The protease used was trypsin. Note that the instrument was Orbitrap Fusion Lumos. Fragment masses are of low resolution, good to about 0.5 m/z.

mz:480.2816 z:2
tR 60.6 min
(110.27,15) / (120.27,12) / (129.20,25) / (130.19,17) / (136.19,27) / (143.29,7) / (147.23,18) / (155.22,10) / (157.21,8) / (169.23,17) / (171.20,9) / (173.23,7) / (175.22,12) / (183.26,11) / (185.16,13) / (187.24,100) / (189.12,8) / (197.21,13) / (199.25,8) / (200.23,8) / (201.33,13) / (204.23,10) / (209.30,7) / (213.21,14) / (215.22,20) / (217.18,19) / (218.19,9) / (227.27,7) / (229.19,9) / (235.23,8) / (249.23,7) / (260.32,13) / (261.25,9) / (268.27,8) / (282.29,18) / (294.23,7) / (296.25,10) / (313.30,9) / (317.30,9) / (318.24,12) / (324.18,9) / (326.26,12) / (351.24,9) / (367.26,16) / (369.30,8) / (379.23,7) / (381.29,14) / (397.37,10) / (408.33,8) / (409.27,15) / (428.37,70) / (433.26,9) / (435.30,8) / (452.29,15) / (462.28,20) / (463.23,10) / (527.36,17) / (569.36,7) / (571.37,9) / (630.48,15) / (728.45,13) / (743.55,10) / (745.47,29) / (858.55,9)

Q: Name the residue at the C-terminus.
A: Lysine [K].

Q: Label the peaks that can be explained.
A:
y(1): 147.23
y(2): 260.32
y(4): 428.37
y(5): 527.36
y(6): 745.47
y(7): 858.55
b(2): 215.22
b(3): 433.26
y(1)-H2O: 129.20
y(3)-H2O: 313.30
y(6)-NH3: 728.45
b(2)-H2O: 197.21
a(2): 187.24

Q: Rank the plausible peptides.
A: TLW[+31.9898]VPALK
Match confidence: 90%